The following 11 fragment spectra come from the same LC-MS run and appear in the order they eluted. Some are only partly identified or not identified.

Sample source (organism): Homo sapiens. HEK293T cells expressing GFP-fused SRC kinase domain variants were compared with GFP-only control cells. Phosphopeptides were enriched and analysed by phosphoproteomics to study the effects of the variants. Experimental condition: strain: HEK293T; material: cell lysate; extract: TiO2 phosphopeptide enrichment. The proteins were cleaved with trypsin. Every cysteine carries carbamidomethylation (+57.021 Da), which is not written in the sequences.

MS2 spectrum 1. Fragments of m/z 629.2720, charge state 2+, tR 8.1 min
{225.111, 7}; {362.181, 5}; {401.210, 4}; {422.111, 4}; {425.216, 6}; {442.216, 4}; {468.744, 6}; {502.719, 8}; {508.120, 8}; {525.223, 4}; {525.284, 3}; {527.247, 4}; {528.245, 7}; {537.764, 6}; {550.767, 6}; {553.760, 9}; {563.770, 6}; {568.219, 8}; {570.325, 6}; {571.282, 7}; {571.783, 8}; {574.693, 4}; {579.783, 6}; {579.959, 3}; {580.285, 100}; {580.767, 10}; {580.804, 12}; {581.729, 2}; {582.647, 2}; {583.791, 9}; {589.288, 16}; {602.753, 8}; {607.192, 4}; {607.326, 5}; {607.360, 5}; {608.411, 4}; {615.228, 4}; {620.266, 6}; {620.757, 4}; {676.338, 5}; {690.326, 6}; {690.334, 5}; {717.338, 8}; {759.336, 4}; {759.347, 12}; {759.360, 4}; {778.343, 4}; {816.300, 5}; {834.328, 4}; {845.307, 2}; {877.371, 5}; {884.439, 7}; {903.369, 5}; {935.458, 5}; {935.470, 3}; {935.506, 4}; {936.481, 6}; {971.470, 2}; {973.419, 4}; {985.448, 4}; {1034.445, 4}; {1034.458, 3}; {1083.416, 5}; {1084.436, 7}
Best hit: SHSIQHS(+79.97)PER (tentative)
Annotation:
y3: 401.210
b4: 425.216
y4: 568.219
precursor-H3PO4^2: 580.285
precursor-H2O^2: 620.266
precursor-NH3^2: 620.757
b6: 690.334
b7-H3PO4: 759.347
y6-NH3: 816.300
y8-H3PO4: 935.470
b9-H3PO4: 985.448
b9: 1083.416

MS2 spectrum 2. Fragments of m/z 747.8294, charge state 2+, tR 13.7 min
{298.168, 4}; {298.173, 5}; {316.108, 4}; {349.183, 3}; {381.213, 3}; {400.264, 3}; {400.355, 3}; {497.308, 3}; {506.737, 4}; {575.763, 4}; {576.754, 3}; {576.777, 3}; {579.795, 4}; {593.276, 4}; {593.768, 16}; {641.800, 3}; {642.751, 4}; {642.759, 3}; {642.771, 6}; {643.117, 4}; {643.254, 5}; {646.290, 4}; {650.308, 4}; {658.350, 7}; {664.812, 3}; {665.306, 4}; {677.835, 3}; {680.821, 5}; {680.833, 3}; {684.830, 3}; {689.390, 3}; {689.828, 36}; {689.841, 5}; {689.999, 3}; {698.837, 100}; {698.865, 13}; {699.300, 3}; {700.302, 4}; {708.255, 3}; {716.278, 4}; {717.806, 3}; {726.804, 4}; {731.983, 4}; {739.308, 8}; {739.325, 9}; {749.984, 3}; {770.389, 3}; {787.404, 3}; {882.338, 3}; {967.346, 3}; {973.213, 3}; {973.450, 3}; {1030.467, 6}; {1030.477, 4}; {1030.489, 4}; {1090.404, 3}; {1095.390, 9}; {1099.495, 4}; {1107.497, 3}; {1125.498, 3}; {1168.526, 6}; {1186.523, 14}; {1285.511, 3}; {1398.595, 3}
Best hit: PLSS(+79.97)GGEEEEKPR (fair); PLS(+79.97)SGGEEEEKPR (speculative)
The doubt is over which residue is modified.
Annotation for the first candidate:
b3: 298.173
y3: 400.264
y9-H2O^2: 506.737
y11-H3PO4^2: 593.768
y11^2: 642.759
y12-H3PO4^2: 650.308
y5: 658.350
precursor-H3PO4^2: 698.837
y12^2: 699.300
b7: 708.255
precursor-NH3^2: 739.308
b8-H3PO4: 739.325
y6: 787.404
y8: 973.450
y9: 1030.477
b10: 1095.390
y10-H3PO4: 1099.495
b11-H3PO4: 1125.498
y11-H3PO4: 1186.523

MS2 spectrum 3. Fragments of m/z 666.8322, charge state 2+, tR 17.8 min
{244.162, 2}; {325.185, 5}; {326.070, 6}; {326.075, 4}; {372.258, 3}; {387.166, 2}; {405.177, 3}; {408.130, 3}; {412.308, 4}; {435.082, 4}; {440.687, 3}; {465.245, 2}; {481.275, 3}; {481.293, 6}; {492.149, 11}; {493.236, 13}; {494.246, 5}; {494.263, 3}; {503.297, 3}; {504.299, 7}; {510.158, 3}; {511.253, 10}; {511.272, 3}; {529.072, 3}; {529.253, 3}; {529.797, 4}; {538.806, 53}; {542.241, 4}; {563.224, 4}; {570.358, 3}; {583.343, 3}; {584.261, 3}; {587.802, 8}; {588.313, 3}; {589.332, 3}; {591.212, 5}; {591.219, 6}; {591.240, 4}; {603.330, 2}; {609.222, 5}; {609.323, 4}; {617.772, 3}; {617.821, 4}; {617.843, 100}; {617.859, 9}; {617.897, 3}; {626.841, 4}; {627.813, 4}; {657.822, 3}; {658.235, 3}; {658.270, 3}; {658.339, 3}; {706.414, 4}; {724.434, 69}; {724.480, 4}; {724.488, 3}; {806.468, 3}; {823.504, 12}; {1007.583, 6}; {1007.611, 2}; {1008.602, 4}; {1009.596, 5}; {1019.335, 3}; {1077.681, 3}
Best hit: SAS(+79.97)PSVPGPTKPK (firm)
Explained intensity: 65%
Annotation:
y2: 244.162
b3: 326.075
y3: 372.258
int(PGPTK): 481.275
b5-H2O: 492.149
y10^2: 504.299
b5: 510.158
b6-H3PO4: 511.253
y11-H3PO4^2: 538.806
y5: 570.358
y11^2: 587.802
b6-H2O: 591.219
b6: 609.222
precursor-H3PO4^2: 617.843
precursor-H2O^2: 657.822
y7-H2O: 706.414
y7: 724.434
y8-NH3: 806.468
y8: 823.504
y10: 1007.583

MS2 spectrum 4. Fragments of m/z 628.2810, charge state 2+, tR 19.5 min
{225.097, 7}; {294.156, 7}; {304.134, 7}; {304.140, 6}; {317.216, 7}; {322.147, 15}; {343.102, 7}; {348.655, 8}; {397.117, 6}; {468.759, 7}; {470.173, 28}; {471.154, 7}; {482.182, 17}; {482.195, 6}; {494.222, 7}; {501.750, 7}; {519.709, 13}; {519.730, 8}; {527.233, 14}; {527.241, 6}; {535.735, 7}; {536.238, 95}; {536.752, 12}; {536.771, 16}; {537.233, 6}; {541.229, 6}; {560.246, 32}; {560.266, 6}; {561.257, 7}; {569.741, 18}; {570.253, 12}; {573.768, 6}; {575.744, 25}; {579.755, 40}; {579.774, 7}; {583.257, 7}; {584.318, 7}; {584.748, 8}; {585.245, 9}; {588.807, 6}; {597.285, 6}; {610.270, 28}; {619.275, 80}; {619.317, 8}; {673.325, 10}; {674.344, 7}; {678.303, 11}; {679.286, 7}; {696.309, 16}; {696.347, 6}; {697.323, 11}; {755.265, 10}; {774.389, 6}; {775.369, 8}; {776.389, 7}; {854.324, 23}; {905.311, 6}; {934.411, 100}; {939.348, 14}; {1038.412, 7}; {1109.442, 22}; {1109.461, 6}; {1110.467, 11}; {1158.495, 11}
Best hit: PSHCTIY(+79.97)VAK (firm)
Explained intensity: 61%; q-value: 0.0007
Annotation:
int(SH): 225.097
a3: 294.156
b3-H2O: 304.140
y3: 317.216
b3: 322.147
int(Y(+79.97)V): 343.102
b6^2: 348.655
b7^2: 470.173
b4: 482.182
b8^2: 519.709
y8-H2O^2: 527.233
y8^2: 536.238
y4: 560.246
y9^2: 579.755
precursor-H2O^2: 619.275
y5: 673.325
b6-H2O: 678.303
b6: 696.309
y6: 774.389
y7: 934.411
b7: 939.348
b8: 1038.412
b9: 1109.442
y9: 1158.495

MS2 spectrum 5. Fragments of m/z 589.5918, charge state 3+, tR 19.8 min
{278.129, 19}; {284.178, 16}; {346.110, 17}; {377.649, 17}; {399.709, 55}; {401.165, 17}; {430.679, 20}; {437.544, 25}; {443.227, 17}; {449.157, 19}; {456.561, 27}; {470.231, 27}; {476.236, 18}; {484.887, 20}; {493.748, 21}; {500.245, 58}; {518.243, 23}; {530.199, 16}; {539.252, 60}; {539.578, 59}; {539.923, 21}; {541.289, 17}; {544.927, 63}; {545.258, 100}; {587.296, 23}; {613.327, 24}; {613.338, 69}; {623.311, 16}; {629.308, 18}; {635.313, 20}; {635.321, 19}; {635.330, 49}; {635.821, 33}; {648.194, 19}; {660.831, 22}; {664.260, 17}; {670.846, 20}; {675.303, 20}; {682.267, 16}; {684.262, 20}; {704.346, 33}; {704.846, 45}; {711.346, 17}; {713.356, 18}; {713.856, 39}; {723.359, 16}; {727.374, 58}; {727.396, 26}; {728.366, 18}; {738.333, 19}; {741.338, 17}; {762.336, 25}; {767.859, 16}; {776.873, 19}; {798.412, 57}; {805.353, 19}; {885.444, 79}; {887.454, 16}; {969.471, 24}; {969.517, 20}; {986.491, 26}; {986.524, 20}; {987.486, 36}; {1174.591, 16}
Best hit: ENSS(+79.97)PSVTSANLDHTK (fair); ENS(+79.97)SPSVTSANLDHTK (speculative); ENSSPS(+79.97)VTSANLDHTK (speculative)
The doubt is over which residue is modified.
Annotation for the first candidate:
y7^2: 399.709
y8^2: 443.227
y9^2: 493.748
y4: 500.245
y5: 613.327
y12^2: 635.321
y14-H3PO4^2: 713.356
y6: 727.374
y14^2: 762.336
y7: 798.412
y8: 885.444
y9-NH3: 969.471
y9: 986.491

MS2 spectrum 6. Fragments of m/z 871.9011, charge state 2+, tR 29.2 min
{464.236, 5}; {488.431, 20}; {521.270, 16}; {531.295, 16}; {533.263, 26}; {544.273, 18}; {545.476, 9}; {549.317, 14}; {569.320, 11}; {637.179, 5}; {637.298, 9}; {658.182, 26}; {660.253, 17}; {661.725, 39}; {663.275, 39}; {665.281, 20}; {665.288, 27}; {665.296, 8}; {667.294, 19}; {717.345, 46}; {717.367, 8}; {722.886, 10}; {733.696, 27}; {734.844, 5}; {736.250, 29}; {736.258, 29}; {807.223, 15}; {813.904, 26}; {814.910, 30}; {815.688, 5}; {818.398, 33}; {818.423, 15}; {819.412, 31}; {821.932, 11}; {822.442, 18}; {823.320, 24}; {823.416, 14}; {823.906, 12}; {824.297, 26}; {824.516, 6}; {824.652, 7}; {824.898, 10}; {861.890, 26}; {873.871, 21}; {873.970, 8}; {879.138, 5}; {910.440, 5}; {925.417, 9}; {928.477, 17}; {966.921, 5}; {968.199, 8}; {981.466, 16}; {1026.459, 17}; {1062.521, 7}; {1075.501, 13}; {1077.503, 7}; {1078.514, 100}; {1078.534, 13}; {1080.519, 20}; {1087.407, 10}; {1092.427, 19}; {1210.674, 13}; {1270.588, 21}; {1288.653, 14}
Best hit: TVSS(+79.97)PIPYTPSPSSSR (tentative); TVS(+79.97)SPIPYTPSPSSSR (speculative); T(+79.97)VSSPIPYTPSPSSSR (speculative)
The doubt is over which residue is modified.
Annotation for the first candidate:
y5: 533.263
a6: 637.298
b6: 665.288
y7: 717.345
y8: 818.398
b8: 925.417
b9-H3PO4: 928.477
y9: 981.466
b9: 1026.459
y10: 1078.514
y12: 1288.653

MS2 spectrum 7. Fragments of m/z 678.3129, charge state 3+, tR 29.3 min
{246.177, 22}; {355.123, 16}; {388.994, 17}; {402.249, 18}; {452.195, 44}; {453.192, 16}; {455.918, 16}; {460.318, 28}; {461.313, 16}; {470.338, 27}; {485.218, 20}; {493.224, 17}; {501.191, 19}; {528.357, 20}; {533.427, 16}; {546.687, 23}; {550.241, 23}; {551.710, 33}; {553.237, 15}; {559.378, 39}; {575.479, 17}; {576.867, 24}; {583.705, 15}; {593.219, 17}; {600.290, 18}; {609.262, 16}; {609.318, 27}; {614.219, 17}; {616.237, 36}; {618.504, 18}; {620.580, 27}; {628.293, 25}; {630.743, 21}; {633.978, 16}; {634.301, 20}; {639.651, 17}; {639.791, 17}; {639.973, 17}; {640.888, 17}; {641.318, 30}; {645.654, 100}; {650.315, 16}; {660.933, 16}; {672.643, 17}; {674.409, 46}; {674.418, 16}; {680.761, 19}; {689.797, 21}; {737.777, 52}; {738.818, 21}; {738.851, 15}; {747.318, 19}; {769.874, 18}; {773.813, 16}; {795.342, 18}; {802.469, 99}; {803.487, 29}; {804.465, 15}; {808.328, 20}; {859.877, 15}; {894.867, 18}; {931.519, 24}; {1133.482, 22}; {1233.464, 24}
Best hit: AAHVPENS(+79.97)DTEQDVLTVK (fair)
Annotation:
y2: 246.177
b9-H3PO4^2: 452.195
y4: 460.318
b9^2: 501.191
b10^2: 551.710
y5: 559.378
b11^2: 616.237
precursor-H3PO4^3: 645.654
precursor-NH3^3: 672.643
y6: 674.409
b13^2: 737.777
y7: 802.469
y8: 931.519
b11-H3PO4: 1133.482

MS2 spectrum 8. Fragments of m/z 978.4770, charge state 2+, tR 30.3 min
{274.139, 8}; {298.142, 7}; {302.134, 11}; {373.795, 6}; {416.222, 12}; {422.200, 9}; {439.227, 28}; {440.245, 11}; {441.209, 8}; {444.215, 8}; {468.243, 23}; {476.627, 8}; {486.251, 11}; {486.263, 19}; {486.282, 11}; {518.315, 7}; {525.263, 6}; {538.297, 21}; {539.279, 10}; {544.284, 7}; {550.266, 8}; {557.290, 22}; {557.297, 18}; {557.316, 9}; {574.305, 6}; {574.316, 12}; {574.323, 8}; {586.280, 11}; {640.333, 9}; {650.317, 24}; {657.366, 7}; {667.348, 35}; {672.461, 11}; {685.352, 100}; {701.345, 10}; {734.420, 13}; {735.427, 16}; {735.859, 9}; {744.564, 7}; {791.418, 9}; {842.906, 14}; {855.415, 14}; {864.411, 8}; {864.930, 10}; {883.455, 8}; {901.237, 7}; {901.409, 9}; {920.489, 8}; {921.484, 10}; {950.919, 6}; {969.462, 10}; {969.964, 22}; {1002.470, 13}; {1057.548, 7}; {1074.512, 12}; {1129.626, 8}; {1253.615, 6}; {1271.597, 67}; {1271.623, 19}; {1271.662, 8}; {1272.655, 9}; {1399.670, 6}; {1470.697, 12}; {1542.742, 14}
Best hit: IDSVAAQPTATS(+79.97)PVVYTR (good)
Explained intensity: 55%; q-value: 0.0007
Annotation:
int(TAT): 274.139
b3-H2O: 298.142
int(DSV): 302.134
y3-NH3: 422.200
y3: 439.227
b5-H2O: 468.243
b5: 486.251
y4: 538.297
b6-H2O: 539.279
b6: 557.290
b7-H2O: 667.348
b7: 685.352
y6: 734.420
y13^2: 735.859
y16-H2O^2: 855.415
y16^2: 864.411
b9: 883.455
y7: 901.409
precursor-H2O^2: 969.462
precursor-NH3^2: 969.964
y8: 1002.470
y11-H2O: 1253.615
y11: 1271.597
y12: 1399.670
y13: 1470.697

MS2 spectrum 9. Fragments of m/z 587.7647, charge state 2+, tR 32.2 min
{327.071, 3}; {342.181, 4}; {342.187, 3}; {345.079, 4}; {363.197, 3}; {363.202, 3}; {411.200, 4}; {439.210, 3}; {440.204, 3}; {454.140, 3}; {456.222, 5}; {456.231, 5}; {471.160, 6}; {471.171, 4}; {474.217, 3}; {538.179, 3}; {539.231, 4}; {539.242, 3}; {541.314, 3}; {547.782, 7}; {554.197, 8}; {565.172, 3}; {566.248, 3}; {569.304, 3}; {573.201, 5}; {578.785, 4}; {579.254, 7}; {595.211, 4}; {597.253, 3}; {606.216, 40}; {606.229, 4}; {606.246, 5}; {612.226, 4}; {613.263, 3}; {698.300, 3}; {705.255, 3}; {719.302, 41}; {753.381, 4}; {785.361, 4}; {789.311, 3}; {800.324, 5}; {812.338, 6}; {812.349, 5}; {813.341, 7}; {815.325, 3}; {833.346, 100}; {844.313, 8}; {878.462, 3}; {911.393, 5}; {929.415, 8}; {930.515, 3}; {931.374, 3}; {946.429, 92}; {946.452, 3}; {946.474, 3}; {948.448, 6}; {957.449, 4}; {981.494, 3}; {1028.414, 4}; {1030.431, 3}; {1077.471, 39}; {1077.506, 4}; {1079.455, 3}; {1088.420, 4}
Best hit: PMINLY(+79.97)TDK (firm)
Explained intensity: 64%; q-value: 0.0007
Annotation:
b3: 342.187
b4: 456.231
y8^2: 539.242
a5: 541.314
b5: 569.304
precursor-NH3^2: 579.254
y4: 606.216
y5: 719.302
b6: 812.338
y6-H2O: 815.325
y6: 833.346
y7-NH3: 929.415
y7: 946.429
b8: 1028.414
y8: 1077.471

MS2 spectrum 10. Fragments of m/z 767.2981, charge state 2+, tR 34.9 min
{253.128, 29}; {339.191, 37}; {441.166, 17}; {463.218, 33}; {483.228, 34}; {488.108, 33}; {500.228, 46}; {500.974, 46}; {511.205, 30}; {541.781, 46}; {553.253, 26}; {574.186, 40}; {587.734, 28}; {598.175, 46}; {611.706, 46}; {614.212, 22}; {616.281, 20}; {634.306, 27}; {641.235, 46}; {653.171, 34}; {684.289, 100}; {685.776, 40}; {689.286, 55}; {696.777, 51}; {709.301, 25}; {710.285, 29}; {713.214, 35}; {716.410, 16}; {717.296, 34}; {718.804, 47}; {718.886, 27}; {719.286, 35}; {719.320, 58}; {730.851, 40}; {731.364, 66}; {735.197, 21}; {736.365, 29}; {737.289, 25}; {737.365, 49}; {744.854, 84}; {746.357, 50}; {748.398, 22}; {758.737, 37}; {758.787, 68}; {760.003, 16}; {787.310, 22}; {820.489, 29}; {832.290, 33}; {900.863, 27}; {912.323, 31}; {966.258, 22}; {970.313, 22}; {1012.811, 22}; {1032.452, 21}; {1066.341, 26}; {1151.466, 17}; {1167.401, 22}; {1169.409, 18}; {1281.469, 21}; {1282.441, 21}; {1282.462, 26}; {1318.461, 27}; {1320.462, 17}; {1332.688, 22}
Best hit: SKDY(+79.97)EFMWNPH (firm)
Explained intensity: 20%; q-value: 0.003
Annotation:
y2: 253.128
y4: 553.253
b4: 574.186
b9^2: 641.235
y5: 684.289
precursor-NH3^2: 758.787
b6-H2O: 832.290
b8: 1167.401
b9: 1281.469
b9 M+1: 1282.462
y9: 1318.461

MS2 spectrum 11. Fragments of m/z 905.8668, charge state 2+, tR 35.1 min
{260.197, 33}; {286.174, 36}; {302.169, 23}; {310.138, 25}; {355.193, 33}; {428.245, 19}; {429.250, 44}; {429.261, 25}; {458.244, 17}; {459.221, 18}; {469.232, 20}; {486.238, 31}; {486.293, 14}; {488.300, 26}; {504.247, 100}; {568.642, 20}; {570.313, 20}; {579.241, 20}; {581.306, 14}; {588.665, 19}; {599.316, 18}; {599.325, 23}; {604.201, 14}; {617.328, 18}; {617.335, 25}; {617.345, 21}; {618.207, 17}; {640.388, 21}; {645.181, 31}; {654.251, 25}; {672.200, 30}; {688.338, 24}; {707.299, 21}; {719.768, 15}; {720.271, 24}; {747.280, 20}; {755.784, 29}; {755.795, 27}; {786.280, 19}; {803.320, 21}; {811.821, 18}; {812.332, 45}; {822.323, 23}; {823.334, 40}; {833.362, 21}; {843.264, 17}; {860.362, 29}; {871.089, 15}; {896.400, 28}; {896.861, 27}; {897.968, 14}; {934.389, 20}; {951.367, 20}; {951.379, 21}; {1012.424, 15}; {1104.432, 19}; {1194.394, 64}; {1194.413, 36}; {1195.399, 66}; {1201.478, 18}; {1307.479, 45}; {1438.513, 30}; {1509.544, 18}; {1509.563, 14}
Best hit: STLAMIY(+79.97)EDQGDMEK (firm)
Explained intensity: 48%; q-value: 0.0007
Annotation:
int(TLA): 286.174
b3: 302.169
b4-H2O: 355.193
int(LAMI): 429.250
b5-H2O: 486.238
b5: 504.247
y5: 579.241
b6-H2O: 599.325
b6: 617.335
y10^2: 654.251
y6: 707.299
y11^2: 719.768
y11^2 M+1: 720.271
y13-NH3^2: 803.320
y13^2: 811.821
y7: 822.323
b7: 860.362
precursor-H2O^2: 896.861
y8: 951.367
b9: 1104.432
y9: 1194.394
y9 M+1: 1195.399
y10: 1307.479
y11: 1438.513
y12: 1509.563